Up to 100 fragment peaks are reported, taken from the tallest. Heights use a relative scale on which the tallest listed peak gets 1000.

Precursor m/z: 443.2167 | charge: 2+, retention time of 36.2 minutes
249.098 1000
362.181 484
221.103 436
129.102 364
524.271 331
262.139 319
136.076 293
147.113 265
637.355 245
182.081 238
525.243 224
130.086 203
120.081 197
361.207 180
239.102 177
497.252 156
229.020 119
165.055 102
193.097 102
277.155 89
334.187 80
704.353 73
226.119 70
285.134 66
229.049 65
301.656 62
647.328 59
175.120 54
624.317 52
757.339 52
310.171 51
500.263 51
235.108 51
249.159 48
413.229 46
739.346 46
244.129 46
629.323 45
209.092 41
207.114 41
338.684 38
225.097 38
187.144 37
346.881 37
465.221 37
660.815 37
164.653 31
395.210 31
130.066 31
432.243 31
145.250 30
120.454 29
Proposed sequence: KFHSFGY
How sure: 80%
Could also be: none of these, 20%
Peaks accounted for: 182.08 y1 +Y, 239.10 y2 +G, 757.34 y6, 413.23 b3 +KFH, 500.26 b4 +S, 647.33 b5 +F, 704.35 b6 +G, 629.32 b5-H2O, 120.08 imm(F), 136.08 imm(Y)

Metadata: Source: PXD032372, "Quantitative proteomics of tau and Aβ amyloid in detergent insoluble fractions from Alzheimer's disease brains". The sample was obtained from Homo sapiens. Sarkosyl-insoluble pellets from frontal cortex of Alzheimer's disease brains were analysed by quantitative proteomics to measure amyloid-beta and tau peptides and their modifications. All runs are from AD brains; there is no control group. Recorded for this sample: material: frontal cortex; clinical group: Alzheimer's disease. Proteins were subjected to digestion with trypsin. Which instrument and fragmentation? Orbitrap Eclipse and HCD.